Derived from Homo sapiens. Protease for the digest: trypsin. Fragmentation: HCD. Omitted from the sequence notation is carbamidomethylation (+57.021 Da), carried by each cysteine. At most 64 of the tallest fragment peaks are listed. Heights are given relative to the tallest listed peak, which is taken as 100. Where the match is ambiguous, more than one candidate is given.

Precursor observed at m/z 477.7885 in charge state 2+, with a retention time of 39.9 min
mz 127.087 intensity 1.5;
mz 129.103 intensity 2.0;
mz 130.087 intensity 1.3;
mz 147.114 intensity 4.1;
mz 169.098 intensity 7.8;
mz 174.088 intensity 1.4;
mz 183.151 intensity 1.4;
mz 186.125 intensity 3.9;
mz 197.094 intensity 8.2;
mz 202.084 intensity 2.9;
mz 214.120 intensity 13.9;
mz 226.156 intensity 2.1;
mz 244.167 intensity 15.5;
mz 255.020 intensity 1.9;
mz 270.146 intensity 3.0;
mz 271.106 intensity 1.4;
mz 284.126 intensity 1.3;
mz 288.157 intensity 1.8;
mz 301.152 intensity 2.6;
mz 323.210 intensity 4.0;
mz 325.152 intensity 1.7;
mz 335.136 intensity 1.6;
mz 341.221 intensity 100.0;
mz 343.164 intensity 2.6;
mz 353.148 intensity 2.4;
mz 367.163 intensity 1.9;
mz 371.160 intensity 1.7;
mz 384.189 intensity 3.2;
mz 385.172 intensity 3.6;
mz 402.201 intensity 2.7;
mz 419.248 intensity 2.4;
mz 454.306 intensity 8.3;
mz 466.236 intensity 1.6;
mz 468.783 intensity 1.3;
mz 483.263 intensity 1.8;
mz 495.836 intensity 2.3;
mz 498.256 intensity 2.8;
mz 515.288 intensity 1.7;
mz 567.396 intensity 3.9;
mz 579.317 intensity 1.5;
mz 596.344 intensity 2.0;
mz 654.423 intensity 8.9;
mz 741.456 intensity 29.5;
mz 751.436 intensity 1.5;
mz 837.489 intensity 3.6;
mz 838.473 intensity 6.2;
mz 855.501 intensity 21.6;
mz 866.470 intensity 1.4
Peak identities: y1+ 147.114; y2+ 244.167; y3+ 341.221; y4+ 454.306; y5+ 567.396; y6+ 654.423; y7+ 741.456; y8+ 855.501; b2+ 214.120; b3+ 301.152; y1-H2O+ 129.103; y1-NH3+ 130.087; y2-H2O+ 226.156; y3-H2O+ 323.210; y8-H2O+ 837.489; y8-NH3+ 838.473; y8-H2O++ 419.248; b2-NH3+ 197.094; b3-NH3+ 284.126; b4-NH3+ 371.160; b5-H2O+ 483.263; b6-H2O+ 596.344; a2+ 186.125; p-H2O++ 468.783; internal-NS-CO 174.088; internal-NS 202.084; internal-SSL-H2O 270.146; internal-SSL 288.157; internal-NSSL 402.201
Potential peptides:
* VNSSLLPPK (99%)
Mods: none
Elemental formula: C43H75N11O13
Calculated mass: 953.5546 Da
Protein: Erythroid membrane-associated protein (ERMAP, Q96PL5)
Location: 440-448
Neutral mass: 953.562 Da